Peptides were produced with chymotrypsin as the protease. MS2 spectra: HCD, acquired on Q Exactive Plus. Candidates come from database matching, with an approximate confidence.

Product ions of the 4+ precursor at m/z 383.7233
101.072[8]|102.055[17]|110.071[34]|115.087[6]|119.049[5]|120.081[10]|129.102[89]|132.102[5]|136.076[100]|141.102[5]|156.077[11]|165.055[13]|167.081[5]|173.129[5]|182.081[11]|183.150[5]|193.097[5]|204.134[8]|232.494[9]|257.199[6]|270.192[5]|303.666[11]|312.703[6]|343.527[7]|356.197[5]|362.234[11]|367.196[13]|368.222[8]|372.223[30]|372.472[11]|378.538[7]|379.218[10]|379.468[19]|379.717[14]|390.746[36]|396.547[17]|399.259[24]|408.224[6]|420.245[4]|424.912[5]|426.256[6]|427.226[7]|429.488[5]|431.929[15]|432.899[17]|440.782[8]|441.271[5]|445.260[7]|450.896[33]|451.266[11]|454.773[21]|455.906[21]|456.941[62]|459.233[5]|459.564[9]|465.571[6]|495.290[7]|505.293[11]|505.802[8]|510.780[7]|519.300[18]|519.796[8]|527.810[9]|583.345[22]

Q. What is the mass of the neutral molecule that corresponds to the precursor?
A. Neutral mass: 1530.864 Da; formula: (m/z − 1.00728) × 4.

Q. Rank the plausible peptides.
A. RIPRTVGQEKKGY (99%)

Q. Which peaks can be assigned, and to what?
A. 182.08 y1, 367.20 y3, 495.29 y4, 270.19 b2, 312.70 b5²⁺, 362.23 b6²⁺, 390.75 b7²⁺, 454.77 b8²⁺, 519.30 b9²⁺, 583.35 b10²⁺, 431.93 b11³⁺, 303.67 y5-H2O²⁺, 510.78 b9-NH3²⁺, 379.22 prec-H2O⁴⁺, 379.47 prec-NH3⁴⁺, 101.07 imm(Q), 102.06 imm(E), 136.08 imm(Y), 379.72 prec-NH3⁴⁺+i

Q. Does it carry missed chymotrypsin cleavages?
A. None.

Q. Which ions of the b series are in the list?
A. b2, b5, b6, b7, b8, b9, b10 and b11.

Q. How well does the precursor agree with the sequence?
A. m/z (calc) = 383.7230; error = +0.7 ppm.